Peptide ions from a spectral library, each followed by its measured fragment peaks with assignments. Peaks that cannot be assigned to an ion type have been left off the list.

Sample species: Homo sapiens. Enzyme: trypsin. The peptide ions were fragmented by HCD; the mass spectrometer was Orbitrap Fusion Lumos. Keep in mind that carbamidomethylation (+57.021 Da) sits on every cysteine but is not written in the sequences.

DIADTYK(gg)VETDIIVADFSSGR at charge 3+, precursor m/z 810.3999
```
1508.770 23% "y(14)"
1365.634 17% "b(11)"
1179.619 17% "y(11)"
951.487 57% "y(9)"
838.405 100% "y(8)"
739.339 90% "y(7)"
668.302 41% "y(6)"
553.274 65% "y(5)"
406.206 16% "y(4)"
319.174 17% "y(3)"
229.119 41% "b(2)"
201.123 78% "a(2)"
```
Estimated probability: 99%